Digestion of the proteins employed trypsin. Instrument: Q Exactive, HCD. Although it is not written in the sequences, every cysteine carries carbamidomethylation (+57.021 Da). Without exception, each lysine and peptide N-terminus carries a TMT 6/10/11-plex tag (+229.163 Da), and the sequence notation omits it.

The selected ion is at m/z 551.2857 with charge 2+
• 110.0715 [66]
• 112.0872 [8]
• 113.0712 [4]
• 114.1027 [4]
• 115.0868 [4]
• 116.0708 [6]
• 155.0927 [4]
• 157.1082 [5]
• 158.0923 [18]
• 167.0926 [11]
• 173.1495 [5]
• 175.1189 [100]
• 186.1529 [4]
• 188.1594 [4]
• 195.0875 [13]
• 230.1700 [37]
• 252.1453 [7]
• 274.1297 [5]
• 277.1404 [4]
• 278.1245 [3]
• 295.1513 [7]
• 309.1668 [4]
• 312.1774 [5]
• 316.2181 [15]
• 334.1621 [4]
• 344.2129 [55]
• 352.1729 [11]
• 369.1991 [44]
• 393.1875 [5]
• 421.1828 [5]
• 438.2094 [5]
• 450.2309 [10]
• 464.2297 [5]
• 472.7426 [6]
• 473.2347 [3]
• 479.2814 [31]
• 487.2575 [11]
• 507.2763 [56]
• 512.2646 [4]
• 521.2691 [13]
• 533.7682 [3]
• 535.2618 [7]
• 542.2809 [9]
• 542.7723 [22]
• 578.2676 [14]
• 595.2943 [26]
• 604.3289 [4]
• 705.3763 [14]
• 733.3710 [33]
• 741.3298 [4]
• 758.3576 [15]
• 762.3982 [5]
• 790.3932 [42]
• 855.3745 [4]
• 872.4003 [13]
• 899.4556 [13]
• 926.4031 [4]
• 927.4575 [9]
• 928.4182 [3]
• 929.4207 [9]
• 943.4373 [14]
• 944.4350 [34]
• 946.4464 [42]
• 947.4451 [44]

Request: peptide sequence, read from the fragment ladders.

Precursor at m/z 551.2857 and 2+, hence neutral mass 1100.557 Da.

Beginning at water plus a proton (19.018), read the y ions from the C-terminus:
y1 175.1189: +156.1011 = R
y2 312.1774: +137.0585 = H
y3 369.1991: +57.0217 = G
y5 595.2943: +226.0952 = a gap that fits E + P (order open)
y6 758.3576: +163.0633 = Y
Interval from the last y ion to the full peptide (MH+): 343.21 = N with the terminal +229.16

Reading the b ions from the N-terminus, with a proton (1.007) as the start:
b1 344.2129: +343.2056 = N with the terminal +229.16
b2 507.2763: +163.0634 = Y
b3 604.3289: +97.0526 = P
b4 733.3710: +129.0421 = E
b5 790.3932: +57.0222 = G
b6 927.4575: +137.0643 = H
From the final b ion to the whole peptide (MH+ minus water): 156.10 = R

The spectrum is assigned to NYPEGHR, calculated mass 1100.557 Da.

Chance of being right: 99%
Fragment assignments:
175.1189  y1
312.1774  y2
369.1991  y3
595.2943  y5
758.3576  y6
344.2129  b1
507.2763  b2
604.3289  b3
733.3710  b4
790.3932  b5
927.4575  b6
464.2297  b6^2
157.1082  y1-H2O
158.0923  y1-NH3
295.1513  y2-NH3
352.1729  y3-NH3
578.2676  y5-NH3
741.3298  y6-NH3
316.2181  a1
479.2814  a2
705.3763  a4
762.3982  a5
899.4556  a6
542.2809  precursor-H2O^2
542.7723  precursor-NH3^2
167.0926  int GH-CO
195.0875  int GH
421.1828  int PEGH
110.0715  H immonium
112.0872  R-NH3 immonium
230.1700  whole tag